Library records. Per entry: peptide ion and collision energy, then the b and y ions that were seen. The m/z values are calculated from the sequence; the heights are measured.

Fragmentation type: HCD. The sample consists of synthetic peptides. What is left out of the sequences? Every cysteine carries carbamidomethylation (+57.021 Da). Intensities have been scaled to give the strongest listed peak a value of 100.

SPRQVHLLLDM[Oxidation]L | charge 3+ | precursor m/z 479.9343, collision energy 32
132.10	16	y1
279.14	2	y2
341.19	1	b3
353.19	43	b6^2
409.74	49	b7^2
466.28	49	b8^2
469.25	4	b4
522.82	22	b9^2
568.32	15	b5
580.33	100	b10^2
653.85	7	b11^2
705.38	16	b6
818.46	6	b7
931.55	4	b8

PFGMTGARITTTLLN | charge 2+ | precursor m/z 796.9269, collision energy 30
133.06	55	y1
245.13	47	b2
246.14	71	y2
302.15	63	b3
359.23	5	y3
409.70	4	b8^2
433.19	20	b4
466.24	4	b9^2
516.77	17	b10^2
534.24	9	b5
567.29	30	b11^2
617.82	100	b12^2
674.36	44	b13^2
674.87	23	y13^2
730.90	23	b14^2
818.40	13	b8
931.48	14	b9
1002.59	4	y9
1032.53	16	b10
1059.62	20	y10
1133.58	14	b11
1160.66	35	y11
1234.62	50	b12
1291.70	5	y12
1347.71	72	b13
1348.73	90	y13
1460.79	13	b14
1495.79	10	y14

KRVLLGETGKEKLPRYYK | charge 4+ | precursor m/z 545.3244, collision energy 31
147.11	100	y1
249.18	13	b4^2
285.20	9	b2
305.72	31	b5^2
310.18	3	y2
334.23	6	b6^2
363.70	18	y5^2
384.27	5	b3
398.76	30	b7^2
408.91	9	y9^3
420.24	16	y6^2
427.92	15	y10^3
447.27	15	b12^3
449.28	14	b8^2
461.60	89	y11^3
473.24	6	y3
484.29	23	y7^2
484.97	38	b13^3
497.36	42	b4
504.61	6	y12^3
523.62	38	y13^3
548.81	30	y8^2
569.35	11	b15^3
606.36	37	b11^2
610.44	22	b5
612.86	17	y9^2
623.71	7	b16^3
629.34	12	y4
641.37	80	y10^2
667.46	19	b6
670.41	14	b12^2
684.07	52	y17^3
691.89	83	y11^2
726.39	86	y5
756.41	21	y12^2
784.93	87	y13^2
796.50	35	b7
839.48	19	y6
841.47	9	y14^2
967.57	12	y7
1096.61	5	y8

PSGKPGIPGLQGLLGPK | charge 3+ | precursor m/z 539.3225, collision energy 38
147.11	21	y1
185.09	24	b2
234.13	2	b5^2
242.11	15	b3
244.17	42	y2
262.64	4	b6^2
301.19	94	y3
319.19	14	b7^2
367.71	3	b8^2
370.21	58	b4
396.22	24	b9^2
414.27	48	y4
467.26	3	b5
490.30	100	y10^2
524.28	20	b6
527.36	12	y5
545.31	4	b12^2
584.38	79	y6
623.88	4	y13^2
637.37	54	b7
712.44	49	y7
759.95	4	y16^2
791.44	11	b9
825.52	25	y8
882.54	79	y9
904.53	5	b10
979.59	91	y10
1149.70	3	y12
1246.75	11	y13

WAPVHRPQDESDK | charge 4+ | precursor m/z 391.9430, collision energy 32
147.11	34	y1
262.14	14	y2
349.17	20	y3
371.18	13	y9^3
404.20	3	y10^3
409.68	3	y7^2
436.55	34	y11^3
478.21	13	y4
487.73	23	y8^2
556.26	100	y9^2
593.24	7	y5
605.79	44	y10^2
654.32	14	y11^2
818.35	13	y7
974.45	3	y8

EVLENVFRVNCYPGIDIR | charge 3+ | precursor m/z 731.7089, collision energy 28
175.12	8	y1
229.12	43	b2
288.20	61	y2
335.70	28	y6^2
342.20	9	b3
403.23	3	y3
417.23	2	y7^2
471.24	5	b4
573.34	9	y5
585.29	3	b5
670.39	100	y6
680.84	7	b11^2
681.85	11	y11^2
684.36	3	b6
755.39	51	y12^2
804.92	28	y13^2
833.45	15	y7
839.41	4	b14^2
861.94	82	y14^2
926.46	65	y15^2
983.00	80	y16^2
993.48	8	y8
1032.54	5	y17^2
1107.53	5	y9

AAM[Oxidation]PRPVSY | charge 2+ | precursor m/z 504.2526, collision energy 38
143.08	17	b2
182.08	30	y1
269.11	15	y2
272.14	2	b5^2
290.12	5	b3
320.67	1	b6^2
465.23	6	y4
543.27	2	b5
621.34	3	y5
718.39	100	y6
739.39	4	b7
865.42	10	y7
936.46	1	y8